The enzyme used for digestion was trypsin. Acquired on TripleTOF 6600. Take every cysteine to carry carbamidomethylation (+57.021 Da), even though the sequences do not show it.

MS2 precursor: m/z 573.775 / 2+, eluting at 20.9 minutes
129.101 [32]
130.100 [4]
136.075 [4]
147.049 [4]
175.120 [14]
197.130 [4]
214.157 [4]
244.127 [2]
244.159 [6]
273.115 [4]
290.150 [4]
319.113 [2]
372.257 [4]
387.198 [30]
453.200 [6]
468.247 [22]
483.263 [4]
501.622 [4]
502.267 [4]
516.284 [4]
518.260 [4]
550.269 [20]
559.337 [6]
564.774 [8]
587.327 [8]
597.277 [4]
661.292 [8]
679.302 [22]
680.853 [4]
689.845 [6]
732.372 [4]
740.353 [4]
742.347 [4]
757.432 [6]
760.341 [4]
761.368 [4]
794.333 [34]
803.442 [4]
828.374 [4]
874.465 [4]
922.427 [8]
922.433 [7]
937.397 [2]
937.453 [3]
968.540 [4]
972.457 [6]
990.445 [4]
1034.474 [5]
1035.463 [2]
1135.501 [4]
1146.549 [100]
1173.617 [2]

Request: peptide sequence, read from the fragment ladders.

Precursor: m/z 573.775; charge: 2+; neutral mass: 1145.535 Da.

y ladder, read from the C-terminal end, beginning with water plus a proton (19.018):
y1 175.120: +156.102 = R
y2 290.150: +115.030 = D
y3 387.198: +97.048 = P
y4 550.269: +163.071 = Y
y5 679.302: +129.033 = E
y6 794.333: +115.031 = D
y7 922.427: +128.094 = K
Beyond the last y ion, up to the whole peptide (MH+): 224.12 = an unresolved gap

Reading the b ions from the N-terminus, with a proton (1.007) as the start:
b 468.247: +467.240 = an unresolved gap
b 597.277: +129.030 = E
b 760.341: +163.064 = Y
Last b ion to MH+ minus water: 368.19 = an unresolved gap

So far the sequence reads {224.12}KDEYPDR, with masses in place of the unread parts.

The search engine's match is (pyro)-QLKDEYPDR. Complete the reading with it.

Gap 224.12 -> (pyro)-QL (224.116)
Total: 1145.535 Da calculated, 1145.535 Da from the precursor.

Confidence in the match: 0.99
Assigned peaks: Y immonium (136.075), y1 (175.120), a2 (197.130), internal KD (244.127), y2-NH3 (273.115), y2 (290.150), y3 (387.198), y7-NH3++ (453.200), b4 (468.247), y8++ (518.260), y4 (550.269), precursor-H2O++ (564.774), b5 (597.277), y5-H2O (661.292), y5 (679.302), b6-H2O (742.347), b6 (760.341), y6 (794.333), y7 (922.427), precursor (1146.549)